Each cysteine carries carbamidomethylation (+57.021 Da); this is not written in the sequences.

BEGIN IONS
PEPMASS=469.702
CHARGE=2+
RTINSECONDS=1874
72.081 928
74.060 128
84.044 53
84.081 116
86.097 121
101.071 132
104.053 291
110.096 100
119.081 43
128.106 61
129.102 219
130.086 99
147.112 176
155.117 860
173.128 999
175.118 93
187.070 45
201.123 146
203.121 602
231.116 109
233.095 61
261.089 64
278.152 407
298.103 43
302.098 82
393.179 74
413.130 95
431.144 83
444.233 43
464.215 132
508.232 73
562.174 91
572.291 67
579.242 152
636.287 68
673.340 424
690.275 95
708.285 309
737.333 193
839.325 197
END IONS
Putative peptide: VMEDADMK
Estimated probability: 99%
Formula: C37H63N9O15S2; Calculated monoisotopic mass: 937.3885 Da; Explained intensity: 52%; Backbone bonds with an ion: 7 of 7; Neutral mass: 937.389 Da; Order not fixed by the main ion series: none
Fragment ions: y1 +K 147.11, y2 +M 278.15, y3 +D 393.18, y4 +A 464.22, y5 +D 579.24, y6 +E 708.29, y7 +M 839.33, b2 +VM 231.12, y1-H2O 129.10, y1-NH3 130.09, y6-H2O 690.28, a2 203.12, int DA 187.07, int ME-CO 233.10, int ME 261.09, int DAD 302.10, Imm-V 72.08, Imm-E-H2O 84.04, Imm-K-NH3 84.08, Imm-M 104.05

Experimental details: Organism of origin: Mytilus edulis. Conditions of this sample: material: digestive gland mitochondria; extract: phosphoprotein enrichment; treatment: normoxic control. Proteins were subjected to digestion with trypsin. Tandem mass spectra were obtained on Q Exactive.